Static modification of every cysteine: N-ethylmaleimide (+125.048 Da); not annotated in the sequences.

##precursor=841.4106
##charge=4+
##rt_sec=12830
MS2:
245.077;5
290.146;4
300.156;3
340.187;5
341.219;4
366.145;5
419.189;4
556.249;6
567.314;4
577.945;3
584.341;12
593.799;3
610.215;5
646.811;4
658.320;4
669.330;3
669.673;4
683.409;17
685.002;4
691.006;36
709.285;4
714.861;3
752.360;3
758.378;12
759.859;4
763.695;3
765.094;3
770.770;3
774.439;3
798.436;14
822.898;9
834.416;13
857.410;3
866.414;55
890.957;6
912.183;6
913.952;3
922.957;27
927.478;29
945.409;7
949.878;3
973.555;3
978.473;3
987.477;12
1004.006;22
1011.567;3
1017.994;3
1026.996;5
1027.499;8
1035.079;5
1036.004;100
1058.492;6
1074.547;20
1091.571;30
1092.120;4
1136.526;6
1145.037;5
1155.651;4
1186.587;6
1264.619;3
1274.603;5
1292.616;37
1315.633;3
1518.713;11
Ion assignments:
ion	m/z
y2+	290.146
y3+	419.189
y4+	556.249
y5+	669.330
y7+	945.409
y8+	1058.492
y9+	1186.587
y9++	593.799
y10+	1315.633
y10++	658.320
y11++	714.861
y12++	758.378
y13++	822.898
y14++	866.414
y14+++	577.945
y15++	922.957
y16++	987.477
y17++	1036.004
y17+++	691.006
y18++	1145.037
y18+++	763.695
y24++++	752.360
b5+	584.341
b6+	683.409
b7+	798.436
b8+	927.478
b9+	1074.547
b10+	1292.616
b10++	646.811
b12+	1518.713
b12++	759.859
y14-CH4SO++	834.416
y14-H2O++	857.410
y15-CH4SO++	890.957
y15-H2O++	913.952
y16-H2O++	978.473
y17-CH4SO++	1004.006
y17-H2O++	1026.996
y17-NH3++	1027.499
y18-NH3++	1136.526
b3-NH3+	340.187
b5-NH3+	567.314
b10-H2O+	1274.603
a10+	1264.619
internal DE	245.077
internal FW(diox)	366.145
internal DEFW(diox)	610.215
Hits:
1) KLDNIVDEFW(diox)PEISESIEKIEM(ox)LHEDR [90%]
Modified residues: dioxidation on W10 and oxidation on M22
Backbone bonds with an ion: 21 of 26
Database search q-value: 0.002
Taxon: Drosophila melanogaster
Observed mass: 3361.613 Da
Order taken from the database: K1-D3, N4-I5, E21-M22, D26-R27

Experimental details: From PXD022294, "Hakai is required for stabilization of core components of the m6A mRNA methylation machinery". The material is from Drosophila melanogaster. S2R+ cells depleted by dsRNA over 6 days, MG132 for 6 h before RIPA lysis; SILAC heavy/light lysates mixed 1:1, in-gel trypsin digestion, C18 StageTips; LC-MS/MS on Q Exactive Plus, MaxQuant quantification. The sample: strain: S2R+; material: cells; genotype: control knockdown (lacZ dsRNA). The digesting enzyme was trypsin. Spectra were acquired by HCD fragmentation; the instrument was Q Exactive Plus.